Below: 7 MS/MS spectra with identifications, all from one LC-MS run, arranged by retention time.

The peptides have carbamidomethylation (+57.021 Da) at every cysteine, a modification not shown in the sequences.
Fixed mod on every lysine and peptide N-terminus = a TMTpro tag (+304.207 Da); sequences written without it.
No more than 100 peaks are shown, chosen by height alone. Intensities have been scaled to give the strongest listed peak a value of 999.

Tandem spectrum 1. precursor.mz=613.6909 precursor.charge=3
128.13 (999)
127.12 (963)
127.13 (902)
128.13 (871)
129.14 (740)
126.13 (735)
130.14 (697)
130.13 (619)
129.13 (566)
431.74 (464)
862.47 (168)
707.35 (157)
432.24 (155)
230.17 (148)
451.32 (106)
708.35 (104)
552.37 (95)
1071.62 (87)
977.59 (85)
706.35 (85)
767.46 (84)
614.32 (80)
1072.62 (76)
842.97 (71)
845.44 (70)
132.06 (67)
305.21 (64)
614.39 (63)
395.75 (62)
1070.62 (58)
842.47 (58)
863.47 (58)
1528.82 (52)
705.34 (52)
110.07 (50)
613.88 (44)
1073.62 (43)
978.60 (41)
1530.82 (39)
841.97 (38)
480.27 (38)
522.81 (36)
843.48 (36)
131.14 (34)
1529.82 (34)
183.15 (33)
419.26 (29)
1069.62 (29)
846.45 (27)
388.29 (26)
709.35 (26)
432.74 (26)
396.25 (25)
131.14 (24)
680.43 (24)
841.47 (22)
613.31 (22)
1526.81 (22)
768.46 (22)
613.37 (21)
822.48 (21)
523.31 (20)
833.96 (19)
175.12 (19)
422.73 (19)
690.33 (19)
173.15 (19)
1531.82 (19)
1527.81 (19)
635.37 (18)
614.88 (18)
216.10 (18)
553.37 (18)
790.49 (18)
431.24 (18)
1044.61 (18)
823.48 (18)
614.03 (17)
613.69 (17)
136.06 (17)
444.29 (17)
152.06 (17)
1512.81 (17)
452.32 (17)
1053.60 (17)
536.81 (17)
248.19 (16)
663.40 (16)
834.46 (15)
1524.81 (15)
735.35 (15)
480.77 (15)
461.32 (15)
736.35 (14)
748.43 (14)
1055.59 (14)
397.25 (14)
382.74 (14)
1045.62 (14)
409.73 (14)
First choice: RQGTDPISQTK (near certain)
Peak assignments:
* 126.13 = reporter ion
* 127.12 = reporter ion
* 127.13 = reporter ion
* 128.13 = reporter ion
* 128.13 = reporter ion
* 129.13 = reporter ion
* 129.14 = reporter ion
* 130.13 = reporter ion
* 130.14 = reporter ion
* 131.14 = reporter ion
* 131.14 = reporter ion
* 305.21 = intact tag
* 422.73 = b5-H2O 2+
* 431.74 = b5 2+
* 432.24 = b5 2+ isotope
* 432.74 = b5 2+ 2nd isotope
* 451.32 = y1
* 452.32 = y1 isotope
* 461.32 = b1
* 480.27 = b6 2+
* 480.77 = b6 2+ isotope
* 536.81 = b7 2+
* 552.37 = y2
* 553.37 = y2 isotope
* 613.69 = precursor 3+
* 614.03 = precursor 3+ isotope
* 663.40 = y3-NH3
* 680.43 = y3
* 767.46 = y4
* 768.46 = y4 isotope
* 845.44 = b5-NH3
* 846.45 = b5-NH3 isotope
* 862.47 = b5
* 863.47 = b5 isotope
* 977.59 = y6
* 978.60 = y6 isotope

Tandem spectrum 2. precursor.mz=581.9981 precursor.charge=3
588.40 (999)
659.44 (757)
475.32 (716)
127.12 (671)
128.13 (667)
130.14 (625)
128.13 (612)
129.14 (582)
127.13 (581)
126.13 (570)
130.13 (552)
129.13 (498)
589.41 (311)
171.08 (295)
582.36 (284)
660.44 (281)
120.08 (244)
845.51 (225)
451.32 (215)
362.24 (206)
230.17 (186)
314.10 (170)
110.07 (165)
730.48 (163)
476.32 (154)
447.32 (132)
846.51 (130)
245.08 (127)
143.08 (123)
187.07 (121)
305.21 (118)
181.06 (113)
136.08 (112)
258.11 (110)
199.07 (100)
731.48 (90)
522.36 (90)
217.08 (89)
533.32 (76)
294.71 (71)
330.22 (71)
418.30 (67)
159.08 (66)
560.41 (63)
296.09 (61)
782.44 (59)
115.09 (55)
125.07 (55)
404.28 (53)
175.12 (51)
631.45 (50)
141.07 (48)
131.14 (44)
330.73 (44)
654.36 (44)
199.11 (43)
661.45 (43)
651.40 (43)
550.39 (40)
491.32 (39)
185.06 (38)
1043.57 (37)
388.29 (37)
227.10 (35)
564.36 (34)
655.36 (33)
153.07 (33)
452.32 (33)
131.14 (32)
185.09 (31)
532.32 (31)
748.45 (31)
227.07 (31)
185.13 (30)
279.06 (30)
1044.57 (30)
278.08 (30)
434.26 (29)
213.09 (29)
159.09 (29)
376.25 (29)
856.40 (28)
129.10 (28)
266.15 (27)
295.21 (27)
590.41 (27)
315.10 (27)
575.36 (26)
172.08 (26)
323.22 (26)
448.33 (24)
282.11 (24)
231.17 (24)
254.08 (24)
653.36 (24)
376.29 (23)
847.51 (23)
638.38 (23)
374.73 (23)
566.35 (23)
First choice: VSFSGVDPEAK (very likely)
Peak assignments:
* 120.08 = imm F
* 126.13 = reporter ion
* 127.12 = reporter ion
* 127.13 = reporter ion
* 128.13 = reporter ion
* 128.13 = reporter ion
* 129.13 = reporter ion
* 129.14 = reporter ion
* 130.13 = reporter ion
* 130.14 = reporter ion
* 131.14 = reporter ion
* 131.14 = reporter ion
* 305.21 = intact tag
* 374.73 = y4 2+
* 376.29 = a1
* 404.28 = b1
* 451.32 = y1
* 452.32 = y1 isotope
* 491.32 = b2
* 522.36 = y2
* 638.38 = b3
* 651.40 = y3
* 748.45 = y4
* 782.44 = b5

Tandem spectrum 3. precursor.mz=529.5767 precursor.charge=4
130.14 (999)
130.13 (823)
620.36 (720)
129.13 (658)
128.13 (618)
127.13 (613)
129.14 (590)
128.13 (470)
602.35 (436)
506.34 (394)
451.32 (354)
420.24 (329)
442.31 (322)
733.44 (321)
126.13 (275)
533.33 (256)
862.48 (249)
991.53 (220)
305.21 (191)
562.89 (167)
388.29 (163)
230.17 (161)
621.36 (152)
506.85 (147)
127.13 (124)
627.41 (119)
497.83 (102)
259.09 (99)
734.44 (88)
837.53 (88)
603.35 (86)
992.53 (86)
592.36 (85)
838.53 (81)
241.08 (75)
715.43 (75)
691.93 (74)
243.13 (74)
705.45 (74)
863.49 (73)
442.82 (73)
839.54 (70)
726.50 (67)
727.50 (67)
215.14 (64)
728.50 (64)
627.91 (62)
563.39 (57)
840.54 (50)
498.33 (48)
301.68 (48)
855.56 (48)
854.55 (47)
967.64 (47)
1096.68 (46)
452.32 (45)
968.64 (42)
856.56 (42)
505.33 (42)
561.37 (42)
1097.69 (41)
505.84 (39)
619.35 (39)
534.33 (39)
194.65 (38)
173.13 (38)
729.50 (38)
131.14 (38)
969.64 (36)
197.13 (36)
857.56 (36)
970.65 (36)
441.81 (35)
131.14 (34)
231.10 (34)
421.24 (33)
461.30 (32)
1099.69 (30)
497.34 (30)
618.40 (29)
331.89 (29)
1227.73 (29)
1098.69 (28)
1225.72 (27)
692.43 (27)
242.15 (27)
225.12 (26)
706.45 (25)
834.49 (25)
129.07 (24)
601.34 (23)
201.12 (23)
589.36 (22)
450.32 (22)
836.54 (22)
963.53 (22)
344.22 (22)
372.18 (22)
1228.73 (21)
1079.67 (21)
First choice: DLSLEEIQKK (near certain)
Peak assignments:
* 126.13 = reporter ion
* 127.13 = reporter ion
* 127.13 = reporter ion
* 128.13 = reporter ion
* 128.13 = reporter ion
* 129.13 = reporter ion
* 129.14 = reporter ion
* 130.13 = reporter ion
* 130.14 = reporter ion
* 131.14 = reporter ion
* 131.14 = reporter ion
* 173.13 = LS-CO internal
* 201.12 = LS internal
* 215.14 = LE-CO internal
* 225.12 = LE-H2O internal
* 231.10 = EE-CO internal
* 241.08 = EE-H2O internal
* 242.15 = IQ internal
* 243.13 = LE internal
* 259.09 = EE internal
* 305.21 = intact tag
* 372.18 = LEE internal
* 420.24 = b1
* 421.24 = b1 isotope
* 442.31 = y2 2+
* 442.82 = y2 2+ isotope
* 451.32 = y1
* 452.32 = y1 isotope
* 497.83 = y3-NH3 2+
* 498.33 = y3-NH3 2+ isotope
* 505.33 = a2
* 506.34 = y3 2+
* 506.85 = y3 2+ isotope
* 533.33 = b2
* 534.33 = b2 isotope
* 561.37 = QK internal
* 562.89 = y4 2+
* 563.39 = y4 2+ isotope
* 592.36 = a3
* 602.35 = b3-H2O
* 603.35 = b3-H2O isotope
* 618.40 = y5-H2O 2+
* 620.36 = b3
* 621.36 = b3 isotope
* 627.41 = y5 2+
* 627.91 = y5 2+ isotope
* 691.93 = y6 2+
* 692.43 = y6 2+ isotope
* 705.45 = a4
* 706.45 = a4 isotope
* 715.43 = b4-H2O
* 733.44 = b4
* 734.44 = b4 isotope
* 834.49 = a5
* 862.48 = b5
* 863.49 = b5 isotope
* 963.53 = a6
* 991.53 = b6
* 992.53 = b6 isotope

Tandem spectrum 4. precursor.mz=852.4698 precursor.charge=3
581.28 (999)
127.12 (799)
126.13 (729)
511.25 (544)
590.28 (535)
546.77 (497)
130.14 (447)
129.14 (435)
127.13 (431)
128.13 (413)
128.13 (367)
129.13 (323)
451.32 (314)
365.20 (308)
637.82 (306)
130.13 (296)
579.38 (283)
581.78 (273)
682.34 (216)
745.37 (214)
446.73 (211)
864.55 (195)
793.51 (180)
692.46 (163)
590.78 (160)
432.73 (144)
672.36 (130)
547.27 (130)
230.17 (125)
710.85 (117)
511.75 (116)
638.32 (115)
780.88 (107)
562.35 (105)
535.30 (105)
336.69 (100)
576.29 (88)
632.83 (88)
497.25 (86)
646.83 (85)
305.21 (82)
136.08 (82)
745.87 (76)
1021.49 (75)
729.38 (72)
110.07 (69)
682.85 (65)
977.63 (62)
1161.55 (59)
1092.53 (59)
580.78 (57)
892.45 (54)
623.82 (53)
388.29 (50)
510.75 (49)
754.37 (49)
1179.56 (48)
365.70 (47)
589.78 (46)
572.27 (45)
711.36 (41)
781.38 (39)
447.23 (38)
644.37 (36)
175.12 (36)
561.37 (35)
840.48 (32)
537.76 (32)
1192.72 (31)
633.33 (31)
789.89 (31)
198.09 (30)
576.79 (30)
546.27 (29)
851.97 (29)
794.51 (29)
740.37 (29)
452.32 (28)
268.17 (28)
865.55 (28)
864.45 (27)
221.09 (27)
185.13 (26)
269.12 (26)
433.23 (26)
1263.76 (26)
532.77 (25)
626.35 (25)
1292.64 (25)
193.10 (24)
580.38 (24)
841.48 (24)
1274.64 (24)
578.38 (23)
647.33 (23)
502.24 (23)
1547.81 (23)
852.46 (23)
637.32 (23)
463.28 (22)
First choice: TEHGYEASIAGSAIATLQK (near certain)
Peak assignments:
* 110.07 = imm H
* 126.13 = reporter ion
* 127.12 = reporter ion
* 127.13 = reporter ion
* 128.13 = reporter ion
* 128.13 = reporter ion
* 129.13 = reporter ion
* 129.14 = reporter ion
* 130.13 = reporter ion
* 130.14 = reporter ion
* 136.08 = imm Y
* 185.13 = IA internal
* 193.10 = GY-CO internal
* 221.09 = GY internal
* 305.21 = intact tag
* 336.69 = b3 2+
* 365.20 = b4 2+
* 365.70 = b4 2+ isotope
* 446.73 = b5 2+
* 447.23 = b5 2+ isotope
* 451.32 = y1
* 452.32 = y1 isotope
* 502.24 = b6-H2O 2+
* 511.25 = b6 2+
* 511.75 = b6 2+ isotope
* 535.30 = b2
* 537.76 = b7-H2O 2+
* 546.77 = b7 2+
* 547.27 = b7 2+ isotope
* 561.37 = y2-H2O
* 562.35 = y2-NH3
* 579.38 = y2
* 580.38 = y2 isotope
* 581.28 = b8-H2O 2+
* 581.78 = b8-H2O 2+ isotope
* 590.28 = b8 2+
* 590.78 = b8 2+ isotope
* 637.82 = b9-H2O 2+
* 638.32 = b9-H2O 2+ isotope
* 644.37 = a3
* 646.83 = b9 2+
* 647.33 = b9 2+ isotope
* 672.36 = b3
* 682.34 = b10 2+
* 682.85 = b10 2+ isotope
* 692.46 = y3
* 710.85 = b11 2+
* 711.36 = b11 2+ isotope
* 729.38 = b4
* 745.37 = b12-H2O 2+
* 745.87 = b12-H2O 2+ isotope
* 754.37 = b12 2+
* 780.88 = b13-H2O 2+
* 781.38 = b13-H2O 2+ isotope
* 789.89 = b13 2+
* 793.51 = y4
* 794.51 = y4 isotope
* 864.45 = a5
* 864.55 = y5
* 865.55 = y5 isotope
* 892.45 = b5
* 977.63 = y6
* 1021.49 = b6
* 1092.53 = b7
* 1161.55 = b8-H2O
* 1179.56 = b8
* 1192.72 = y9
* 1263.76 = y10
* 1274.64 = b9-H2O
* 1292.64 = b9

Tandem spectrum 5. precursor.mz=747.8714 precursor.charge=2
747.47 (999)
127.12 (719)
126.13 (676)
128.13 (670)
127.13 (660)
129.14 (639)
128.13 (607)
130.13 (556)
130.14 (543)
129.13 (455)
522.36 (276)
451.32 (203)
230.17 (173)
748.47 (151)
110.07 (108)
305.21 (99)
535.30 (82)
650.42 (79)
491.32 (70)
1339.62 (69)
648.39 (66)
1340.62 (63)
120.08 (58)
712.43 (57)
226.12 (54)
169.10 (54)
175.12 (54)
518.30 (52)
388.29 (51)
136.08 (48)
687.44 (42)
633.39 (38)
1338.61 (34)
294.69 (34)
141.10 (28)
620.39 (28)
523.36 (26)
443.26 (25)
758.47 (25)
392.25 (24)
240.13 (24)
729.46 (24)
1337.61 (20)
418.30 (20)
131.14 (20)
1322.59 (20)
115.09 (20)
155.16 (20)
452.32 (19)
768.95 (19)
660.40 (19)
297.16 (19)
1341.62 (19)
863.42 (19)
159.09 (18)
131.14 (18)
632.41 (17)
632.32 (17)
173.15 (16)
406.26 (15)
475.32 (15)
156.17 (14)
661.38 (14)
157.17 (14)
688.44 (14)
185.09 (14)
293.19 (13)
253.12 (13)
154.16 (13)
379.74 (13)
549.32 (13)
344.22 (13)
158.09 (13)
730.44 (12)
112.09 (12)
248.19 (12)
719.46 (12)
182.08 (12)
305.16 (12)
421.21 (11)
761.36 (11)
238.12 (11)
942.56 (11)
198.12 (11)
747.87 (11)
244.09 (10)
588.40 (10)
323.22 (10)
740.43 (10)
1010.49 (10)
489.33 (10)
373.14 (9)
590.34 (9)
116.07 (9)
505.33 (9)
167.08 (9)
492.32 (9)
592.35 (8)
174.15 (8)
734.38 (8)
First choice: WNEEFYFR (very likely)
Peak assignments:
* 112.09 = imm R-NH3
* 120.08 = imm F
* 126.13 = reporter ion
* 127.12 = reporter ion
* 127.13 = reporter ion
* 128.13 = reporter ion
* 128.13 = reporter ion
* 129.13 = reporter ion
* 129.14 = reporter ion
* 130.13 = reporter ion
* 130.14 = reporter ion
* 131.14 = reporter ion
* 131.14 = reporter ion
* 136.08 = imm Y
* 158.09 = y1-NH3
* 159.09 = imm W
* 175.12 = y1
* 305.16 = y2-NH3
* 305.21 = intact tag
* 632.32 = y4
* 734.38 = b3
* 747.87 = precursor 2+
* 761.36 = y5
* 863.42 = b4
* 1010.49 = b5

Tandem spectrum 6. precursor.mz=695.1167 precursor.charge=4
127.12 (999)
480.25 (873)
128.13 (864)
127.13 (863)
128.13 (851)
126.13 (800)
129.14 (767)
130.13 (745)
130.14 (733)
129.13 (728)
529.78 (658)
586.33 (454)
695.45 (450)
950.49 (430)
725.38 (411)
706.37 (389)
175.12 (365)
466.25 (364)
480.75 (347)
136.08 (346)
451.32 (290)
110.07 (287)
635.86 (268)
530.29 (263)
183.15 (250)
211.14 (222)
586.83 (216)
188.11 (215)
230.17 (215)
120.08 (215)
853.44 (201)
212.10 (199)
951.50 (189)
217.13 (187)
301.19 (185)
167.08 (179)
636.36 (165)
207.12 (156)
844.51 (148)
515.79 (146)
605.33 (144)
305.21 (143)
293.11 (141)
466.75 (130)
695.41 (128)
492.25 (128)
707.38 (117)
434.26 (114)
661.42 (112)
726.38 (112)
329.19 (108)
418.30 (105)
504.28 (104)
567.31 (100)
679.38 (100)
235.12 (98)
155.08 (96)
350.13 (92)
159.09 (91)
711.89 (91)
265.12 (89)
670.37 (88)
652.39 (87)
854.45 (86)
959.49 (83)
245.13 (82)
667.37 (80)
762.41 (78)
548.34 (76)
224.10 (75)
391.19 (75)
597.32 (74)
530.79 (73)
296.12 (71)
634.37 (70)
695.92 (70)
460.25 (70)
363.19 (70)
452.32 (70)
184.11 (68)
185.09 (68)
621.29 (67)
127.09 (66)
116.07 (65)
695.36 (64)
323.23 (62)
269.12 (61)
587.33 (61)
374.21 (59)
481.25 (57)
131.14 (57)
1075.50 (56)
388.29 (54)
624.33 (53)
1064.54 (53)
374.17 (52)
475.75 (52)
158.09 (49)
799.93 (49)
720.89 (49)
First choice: EYQPHVIVSTTGPNPFTTLTDR (near certain)
Peak assignments:
* 110.07 = imm H
* 120.08 = imm F
* 126.13 = reporter ion
* 127.09 = GP-CO internal
* 127.12 = reporter ion
* 127.13 = reporter ion
* 128.13 = reporter ion
* 128.13 = reporter ion
* 129.13 = reporter ion
* 129.14 = reporter ion
* 130.13 = reporter ion
* 130.14 = reporter ion
* 131.14 = reporter ion
* 136.08 = imm Y
* 155.08 = GP internal
* 158.09 = y1-NH3
* 175.12 = y1
* 184.11 = PN-CO internal
* 207.12 = PH-CO internal
* 212.10 = PN internal
* 217.13 = PF-CO internal
* 235.12 = PH internal
* 245.13 = PF internal
* 269.12 = GPN internal
* 305.21 = intact tag
* 374.17 = y3-NH3
* 391.19 = y3
* 434.26 = b1
* 475.75 = y8 2+
* 480.25 = b5 2+
* 480.75 = b5 2+ isotope
* 481.25 = b5 2+ 2nd isotope
* 504.28 = y4
* 529.78 = b6 2+
* 530.29 = b6 2+ isotope
* 530.79 = b6 2+ 2nd isotope
* 586.33 = b7 2+
* 586.83 = b7 2+ isotope
* 587.33 = b7 2+ 2nd isotope
* 597.32 = b2
* 605.33 = y5
* 635.86 = b8 2+
* 636.36 = b8 2+ isotope
* 670.37 = b9-H2O 2+
* 679.38 = b9 2+
* 706.37 = y6
* 707.38 = y6 isotope
* 720.89 = b10-H2O 2+
* 725.38 = b3
* 726.38 = b3 isotope
* 799.93 = b12-H2O 2+
* 853.44 = y7
* 854.45 = y7 isotope
* 950.49 = y8
* 951.50 = y8 isotope
* 959.49 = b5
* 1064.54 = y9

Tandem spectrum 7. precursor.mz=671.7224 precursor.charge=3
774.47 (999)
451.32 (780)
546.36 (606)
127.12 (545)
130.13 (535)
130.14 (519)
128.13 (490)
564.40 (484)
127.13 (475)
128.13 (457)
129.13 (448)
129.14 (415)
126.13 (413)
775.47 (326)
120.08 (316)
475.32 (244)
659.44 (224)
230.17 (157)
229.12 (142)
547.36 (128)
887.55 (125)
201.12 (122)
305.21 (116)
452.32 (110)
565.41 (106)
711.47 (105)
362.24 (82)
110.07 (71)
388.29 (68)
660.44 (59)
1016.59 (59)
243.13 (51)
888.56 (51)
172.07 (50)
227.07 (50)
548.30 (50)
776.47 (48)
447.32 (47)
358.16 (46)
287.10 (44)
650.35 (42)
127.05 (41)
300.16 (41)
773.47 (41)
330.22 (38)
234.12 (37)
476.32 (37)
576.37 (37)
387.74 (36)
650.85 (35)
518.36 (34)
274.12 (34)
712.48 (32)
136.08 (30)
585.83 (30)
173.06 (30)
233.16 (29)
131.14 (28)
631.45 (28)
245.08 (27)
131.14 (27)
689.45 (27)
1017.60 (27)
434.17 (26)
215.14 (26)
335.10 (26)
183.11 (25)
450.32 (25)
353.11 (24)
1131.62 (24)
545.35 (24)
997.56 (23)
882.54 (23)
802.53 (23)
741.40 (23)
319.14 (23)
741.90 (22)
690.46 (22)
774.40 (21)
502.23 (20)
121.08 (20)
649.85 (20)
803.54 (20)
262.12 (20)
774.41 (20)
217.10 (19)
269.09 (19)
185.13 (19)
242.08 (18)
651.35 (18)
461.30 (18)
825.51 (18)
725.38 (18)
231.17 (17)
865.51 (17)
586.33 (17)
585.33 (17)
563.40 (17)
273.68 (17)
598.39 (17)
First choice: GLALDLEDGNFLK (near certain)
Peak assignments:
* 120.08 = imm F
* 121.08 = imm F isotope
* 126.13 = reporter ion
* 127.12 = reporter ion
* 127.13 = reporter ion
* 128.13 = reporter ion
* 128.13 = reporter ion
* 129.13 = reporter ion
* 129.14 = reporter ion
* 130.13 = reporter ion
* 130.14 = reporter ion
* 131.14 = reporter ion
* 131.14 = reporter ion
* 172.07 = GN internal
* 173.06 = DG internal
* 185.13 = LA internal
* 201.12 = LD-CO internal
* 215.14 = LE-CO internal
* 227.07 = ED-H2O internal
* 229.12 = LD internal
* 234.12 = NF-CO internal
* 243.13 = LE internal
* 245.08 = ED internal
* 262.12 = NF internal
* 287.10 = DGN internal
* 300.16 = ALD internal
* 305.21 = intact tag
* 319.14 = GNF internal
* 358.16 = DLE internal
* 362.24 = b1
* 434.17 = DGNF internal
* 447.32 = a2
* 451.32 = y1
* 452.32 = y1 isotope
* 475.32 = b2
* 476.32 = b2 isotope
* 518.36 = a3
* 546.36 = b3
* 547.36 = b3 isotope
* 564.40 = y2
* 565.41 = y2 isotope
* 631.45 = a4
* 659.44 = b4
* 660.44 = b4 isotope
* 711.47 = y3
* 712.48 = y3 isotope
* 774.47 = b5
* 775.47 = b5 isotope
* 776.47 = b5 2nd isotope
* 825.51 = y4
* 865.51 = y5-NH3
* 882.54 = y5
* 887.55 = b6
* 888.56 = b6 isotope
* 997.56 = y6
* 1016.59 = b7
* 1017.60 = b7 isotope
* 1131.62 = b8

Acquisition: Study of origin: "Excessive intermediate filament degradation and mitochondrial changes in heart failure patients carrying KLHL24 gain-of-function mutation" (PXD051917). The sample was sourced from Homo sapiens. Peptides were produced with trypsin as the protease. Acquisition details: instrument Orbitrap Exploris 480, fragmentation HCD.